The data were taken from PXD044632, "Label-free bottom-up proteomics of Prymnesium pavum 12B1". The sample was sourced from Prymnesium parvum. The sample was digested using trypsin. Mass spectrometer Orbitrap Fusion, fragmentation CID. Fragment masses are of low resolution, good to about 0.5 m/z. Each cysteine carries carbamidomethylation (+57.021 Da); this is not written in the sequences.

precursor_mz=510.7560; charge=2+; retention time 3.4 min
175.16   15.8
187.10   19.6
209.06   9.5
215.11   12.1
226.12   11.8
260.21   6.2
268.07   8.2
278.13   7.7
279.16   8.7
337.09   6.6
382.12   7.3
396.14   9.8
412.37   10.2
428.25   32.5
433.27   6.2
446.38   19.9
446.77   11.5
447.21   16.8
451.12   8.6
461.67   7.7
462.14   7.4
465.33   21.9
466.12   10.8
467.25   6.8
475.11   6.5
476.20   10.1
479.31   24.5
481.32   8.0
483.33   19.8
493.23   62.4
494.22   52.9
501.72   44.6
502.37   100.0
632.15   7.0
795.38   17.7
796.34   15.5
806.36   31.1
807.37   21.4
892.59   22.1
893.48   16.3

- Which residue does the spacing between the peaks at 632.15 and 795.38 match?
  Difference 163.23, in line with tyrosine (Y) (residue mass 163.06).

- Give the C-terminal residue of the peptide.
  R (arginine).

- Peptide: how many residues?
  Length: 9 residues.

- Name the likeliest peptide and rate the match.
  KPYGEAAER, probability 99%

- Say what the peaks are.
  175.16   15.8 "y1"
187.10   19.6 "none"
209.06   9.5 "b2-NH3"
215.11   12.1 "none"
226.12   11.8 "b2"
260.21   6.2 "none"
268.07   8.2 "none"
278.13   7.7 "none"
279.16   8.7 "none"
337.09   6.6 "none"
382.12   7.3 "none"
396.14   9.8 "none"
412.37   10.2 "none"
428.25   32.5 "b4-H2O"
433.27   6.2 "none"
446.38   19.9 "y4 or b4"
446.77   11.5 "y8++"
447.21   16.8 "none"
451.12   8.6 "none"
461.67   7.7 "none"
462.14   7.4 "none"
465.33   21.9 "none"
466.12   10.8 "none"
467.25   6.8 "none"
475.11   6.5 "none"
476.20   10.1 "none"
479.31   24.5 "none"
481.32   8.0 "none"
483.33   19.8 "none"
493.23   62.4 "none"
494.22   52.9 "none"
501.72   44.6 "parent-H2O++"
502.37   100.0 "none"
632.15   7.0 "y6"
795.38   17.7 "y7"
796.34   15.5 "none"
806.36   31.1 "none"
807.37   21.4 "none"
892.59   22.1 "y8"
893.48   16.3 "y8 13C"

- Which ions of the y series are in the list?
  y1, y6, y7 and y8.

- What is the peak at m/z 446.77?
  mz=446.77; ion=y8++; description=the last 8 residues (PYGEAAER), charge 2+

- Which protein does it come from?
  Solute carrier family 35 member B1 (AB1Y20_015239, A0AB34JX87), residues 33 to 41.